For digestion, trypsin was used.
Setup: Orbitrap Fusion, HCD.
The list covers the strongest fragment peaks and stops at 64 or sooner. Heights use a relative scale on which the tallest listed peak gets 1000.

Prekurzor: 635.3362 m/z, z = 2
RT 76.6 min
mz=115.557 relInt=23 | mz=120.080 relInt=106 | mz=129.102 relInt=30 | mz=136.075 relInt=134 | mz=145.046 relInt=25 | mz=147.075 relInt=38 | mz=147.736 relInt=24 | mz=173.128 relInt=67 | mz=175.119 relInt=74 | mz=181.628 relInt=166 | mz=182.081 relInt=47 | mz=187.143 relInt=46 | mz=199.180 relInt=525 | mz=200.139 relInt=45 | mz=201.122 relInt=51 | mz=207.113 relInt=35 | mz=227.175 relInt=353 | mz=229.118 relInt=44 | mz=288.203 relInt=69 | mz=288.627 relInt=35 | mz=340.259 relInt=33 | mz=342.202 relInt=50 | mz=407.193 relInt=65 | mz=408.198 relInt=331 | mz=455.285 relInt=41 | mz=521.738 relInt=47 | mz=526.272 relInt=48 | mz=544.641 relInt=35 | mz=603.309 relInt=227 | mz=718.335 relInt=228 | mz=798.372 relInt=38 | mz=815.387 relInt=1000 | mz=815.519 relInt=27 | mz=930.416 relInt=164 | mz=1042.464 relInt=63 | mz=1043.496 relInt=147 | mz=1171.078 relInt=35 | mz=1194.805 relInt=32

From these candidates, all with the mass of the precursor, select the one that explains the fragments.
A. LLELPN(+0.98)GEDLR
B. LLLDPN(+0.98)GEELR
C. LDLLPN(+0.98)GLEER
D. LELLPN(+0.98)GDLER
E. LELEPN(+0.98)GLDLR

B, that is, LLLDPN(+0.98)GEELR. Matched b and y ions by option: 4 for A, 11 for B, 8 for C, 1 for D and 2 for E.

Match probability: 99%
Fragment annotation:
175.12  y1
199.18  a2
201.12  internal-LD-CO
227.18  b2
229.12  internal-LD
288.20  y2
340.26  b3
342.20  internal-LLD
408.20  y7++
455.29  b4
603.31  y5
718.34  y6
815.39  y7
930.42  y8
1043.50  y9